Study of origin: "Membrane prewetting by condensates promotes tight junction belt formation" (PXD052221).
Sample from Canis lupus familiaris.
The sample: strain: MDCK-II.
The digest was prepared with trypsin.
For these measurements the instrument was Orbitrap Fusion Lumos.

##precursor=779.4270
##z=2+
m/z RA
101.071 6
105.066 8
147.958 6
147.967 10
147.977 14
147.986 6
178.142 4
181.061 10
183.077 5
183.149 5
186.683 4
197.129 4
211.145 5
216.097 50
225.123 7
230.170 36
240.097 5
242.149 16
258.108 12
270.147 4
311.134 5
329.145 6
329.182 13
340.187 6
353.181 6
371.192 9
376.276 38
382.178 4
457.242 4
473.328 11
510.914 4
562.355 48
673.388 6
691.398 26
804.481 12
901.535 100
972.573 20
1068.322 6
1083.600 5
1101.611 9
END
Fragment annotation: {"immonium Q": 101.071, "internal PL-CO": 183.149, "internal PL": 211.145, "b2": 216.097, "intact tag": 230.170, "internal QE-H2O": 240.097, "internal QL": 242.149, "internal QE": 258.108, "internal QEA-H2O": 311.134, "internal QEA": 329.145, "b3": 329.182, "internal PLE": 340.187, "internal LQE-H2O": 353.181, "internal LQE": 371.192, "y1": 376.276, "b4": 457.242, "y2": 562.355, "y3-H2O": 673.388, "y3": 691.398, "y4": 804.481, "y5": 901.535, "y6": 972.573, "y7-H2O": 1083.600, "y7": 1101.611}
Shortlist:
  SQLQEAPLEWK(tmt): confident
Modified residues: a TMT 6/10/11-plex tag on K11 | Formula: C68[13C]4H113N16[15N]O21 | Theoretical neutral mass: 1556.8401 Da | Mass error: -0.4 ppm | Intensity explained: 81% | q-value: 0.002 | Measured neutral mass: 1556.839 Da